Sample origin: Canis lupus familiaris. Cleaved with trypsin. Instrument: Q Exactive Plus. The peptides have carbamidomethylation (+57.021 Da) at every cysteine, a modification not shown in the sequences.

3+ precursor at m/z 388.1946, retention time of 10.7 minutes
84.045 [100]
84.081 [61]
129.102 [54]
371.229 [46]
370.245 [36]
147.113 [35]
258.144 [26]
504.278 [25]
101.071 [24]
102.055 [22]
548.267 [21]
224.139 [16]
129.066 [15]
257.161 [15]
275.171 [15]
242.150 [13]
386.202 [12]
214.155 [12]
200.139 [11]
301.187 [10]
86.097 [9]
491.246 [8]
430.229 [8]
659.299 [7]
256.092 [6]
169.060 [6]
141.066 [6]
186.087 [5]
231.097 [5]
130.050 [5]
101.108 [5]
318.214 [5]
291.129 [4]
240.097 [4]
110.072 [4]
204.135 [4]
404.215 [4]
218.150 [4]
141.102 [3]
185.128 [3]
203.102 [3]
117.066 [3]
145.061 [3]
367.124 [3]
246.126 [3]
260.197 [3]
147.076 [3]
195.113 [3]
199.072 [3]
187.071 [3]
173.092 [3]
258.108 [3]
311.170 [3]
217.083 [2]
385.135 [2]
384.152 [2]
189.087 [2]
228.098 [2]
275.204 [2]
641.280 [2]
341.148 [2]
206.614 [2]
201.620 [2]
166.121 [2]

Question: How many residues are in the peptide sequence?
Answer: It has 11 residues.

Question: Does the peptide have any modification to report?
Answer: No.

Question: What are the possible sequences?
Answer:
1. KATEGQGSEQK (prob. 0.99)

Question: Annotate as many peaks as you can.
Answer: E-H2O immonium at 84.045, K-NH3 immonium at 84.081, Q immonium at 101.071, a1 at 101.108, E immonium at 102.055, y1-H2O at 129.102, y1 at 147.113, b2 at 200.139, b4-H2O++ at 206.614, y4++ at 246.126, y2-H2O at 257.161, y2-NH3 at 258.144, y2 at 275.171, b3 at 301.187, y3-H2O at 386.202, y3 at 404.215, b4 at 430.229, y4 at 491.246, y5 at 548.267, y6-NH3 at 659.299